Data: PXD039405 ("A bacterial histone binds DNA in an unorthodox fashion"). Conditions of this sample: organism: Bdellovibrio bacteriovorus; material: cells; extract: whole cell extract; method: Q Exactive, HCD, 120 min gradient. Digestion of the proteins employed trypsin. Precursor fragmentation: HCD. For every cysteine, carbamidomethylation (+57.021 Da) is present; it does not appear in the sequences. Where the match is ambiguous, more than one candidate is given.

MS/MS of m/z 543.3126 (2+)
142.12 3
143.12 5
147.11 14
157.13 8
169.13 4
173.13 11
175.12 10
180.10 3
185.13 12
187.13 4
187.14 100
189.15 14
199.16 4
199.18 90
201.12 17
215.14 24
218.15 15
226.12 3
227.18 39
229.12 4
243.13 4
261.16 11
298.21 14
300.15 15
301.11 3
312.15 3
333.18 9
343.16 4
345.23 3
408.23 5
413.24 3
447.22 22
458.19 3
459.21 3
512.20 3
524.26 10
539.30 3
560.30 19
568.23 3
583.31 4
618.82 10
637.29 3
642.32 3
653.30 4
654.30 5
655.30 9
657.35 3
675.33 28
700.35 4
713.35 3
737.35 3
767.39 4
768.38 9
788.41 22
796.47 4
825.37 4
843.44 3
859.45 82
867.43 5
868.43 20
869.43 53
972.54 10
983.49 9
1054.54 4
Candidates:
* IIAIDINDAK	99%
Calculated monoisotopic mass: 1084.6128 Da | Mass error: -2.0 ppm | Explained intensity: 52% | Bond coverage: 9 of 9 | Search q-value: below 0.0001 | Protein match: S-(hydroxymethyl)glutathione dehydrogenase (B9G79_14005, A0A1Z3NAY1) | Residues: 214-223 | Organism: Bdellovibrio bacteriovorus | Measured neutral mass: 1084.611 Da | Residues the ladder does not order: none
Fragment ions:
147.11 → y1
218.15 → y2
333.18 → y3
447.22 → y4
560.30 → y5
675.33 → y6
788.41 → y7
859.45 → y8
972.54 → y9
227.18 → b2
298.21 → b3
201.12 → y2-17
199.18 → a2
157.13 → int. IA-28
185.13 → int. IA
229.12 → int. ID
300.15 → int. AID
301.11 → int. NDA
343.16 → int. DIN
413.24 → int. IAID
458.19 → int. DIND